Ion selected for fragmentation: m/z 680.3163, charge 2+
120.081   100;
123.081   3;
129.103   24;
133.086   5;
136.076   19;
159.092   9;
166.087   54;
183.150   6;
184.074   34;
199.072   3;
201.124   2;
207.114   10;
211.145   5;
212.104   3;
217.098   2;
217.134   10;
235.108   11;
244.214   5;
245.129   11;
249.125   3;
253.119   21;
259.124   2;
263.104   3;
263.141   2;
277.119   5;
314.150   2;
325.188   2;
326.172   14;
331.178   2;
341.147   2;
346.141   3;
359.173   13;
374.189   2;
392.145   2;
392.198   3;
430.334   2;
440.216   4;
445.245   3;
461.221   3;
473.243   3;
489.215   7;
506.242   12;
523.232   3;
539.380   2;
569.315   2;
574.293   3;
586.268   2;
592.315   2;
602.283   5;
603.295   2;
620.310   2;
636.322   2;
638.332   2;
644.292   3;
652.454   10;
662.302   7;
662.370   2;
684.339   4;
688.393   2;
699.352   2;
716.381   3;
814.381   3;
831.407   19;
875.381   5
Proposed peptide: FPFNPLDFESF
Estimated confidence: 99%
Monoisotopic mass: 1358.6183 Da
Explained intensity: 65%
Bonds covered: 8 of 10
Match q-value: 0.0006
Protein: Securin (PTTG1, O95997)
Position in protein: 118-128
Order taken from the database: F1-P2, F8-E9
Peak assignments:
m/z 120.081: immonium F
m/z 166.087: y1
m/z 183.150: PL-CO internal
m/z 211.145: PL internal
m/z 212.104: NP internal
m/z 217.134: a2
m/z 235.108: y2-H2O
m/z 245.129: b2
m/z 249.125: FE-CO internal
m/z 253.119: y2
m/z 263.104: DF internal
m/z 277.119: FE internal
m/z 325.188: NPL internal
m/z 326.172: PLD internal
m/z 359.173: PFN internal
m/z 374.189: b3-H2O
m/z 392.145: DFE internal
m/z 392.198: b3
m/z 440.216: NPLD internal
m/z 473.243: PLDF internal
m/z 489.215: b4-NH3
m/z 506.242: b4
m/z 586.268: b5-NH3
m/z 602.283: PLDFE internal
m/z 603.295: b5
m/z 684.339: PFNPLD internal
m/z 699.352: b6-NH3
m/z 716.381: b6
m/z 814.381: b7-NH3
m/z 831.407: b7

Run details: The sample analysed here came from Homo sapiens. Conditions of this sample: material: lung tumor tissue; clinical group: non-small cell lung carcinoma; extract: MHC class I immunoprecipitation (W6/32), eluted peptides. No digest: the peptides were measured without adding a protease. Acquired on orbitrap.